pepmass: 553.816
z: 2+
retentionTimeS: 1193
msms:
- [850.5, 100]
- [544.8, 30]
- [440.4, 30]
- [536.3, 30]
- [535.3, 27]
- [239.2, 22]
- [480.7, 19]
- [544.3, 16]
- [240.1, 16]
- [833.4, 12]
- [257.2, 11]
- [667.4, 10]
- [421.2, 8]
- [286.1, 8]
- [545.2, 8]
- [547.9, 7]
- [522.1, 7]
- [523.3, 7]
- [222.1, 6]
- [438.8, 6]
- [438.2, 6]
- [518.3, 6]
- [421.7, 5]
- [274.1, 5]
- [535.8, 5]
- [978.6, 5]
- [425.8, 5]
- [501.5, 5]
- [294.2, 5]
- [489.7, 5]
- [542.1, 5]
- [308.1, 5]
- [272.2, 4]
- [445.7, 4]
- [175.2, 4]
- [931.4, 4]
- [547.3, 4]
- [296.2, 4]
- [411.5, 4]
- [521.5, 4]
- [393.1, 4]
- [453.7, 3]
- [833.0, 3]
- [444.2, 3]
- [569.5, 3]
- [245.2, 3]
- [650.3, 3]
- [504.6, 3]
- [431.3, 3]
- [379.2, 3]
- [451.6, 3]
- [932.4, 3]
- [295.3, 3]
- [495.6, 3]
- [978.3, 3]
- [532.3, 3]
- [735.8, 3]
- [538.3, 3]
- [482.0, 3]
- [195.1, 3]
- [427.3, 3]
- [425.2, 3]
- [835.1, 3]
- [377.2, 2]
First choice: KQPLAEPAPR [0.99]
Monoisotopic mass: 1105.6244 Da; Backbone bonds with an ion: 6 of 9; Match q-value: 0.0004; Taxon: Prymnesium parvum; Neutral mass: 1105.617 Da
Peak assignments: 175.2: y1, 272.2: y2, 440.4: y4, 850.5: y8, 978.6: y9, 257.2: b2, 538.3: b5, 667.4: b6, 833.4: y8-NH3, 480.7: y9-H2O 2+, 239.2: b2-H2O, 650.3: b6-NH3, 544.8: prec-H2O 2+

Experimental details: The biological material was derived from Prymnesium parvum. The sample: strain: 12B1; material: lyophilized cell pellet; extract: tryptic peptides (urea/SDS lysate). Enzyme used for proteolysis: trypsin. Mass spectrometer: Orbitrap Fusion. Fragmentation method: CID. Expect fragment mass errors of up to 0.5 m/z.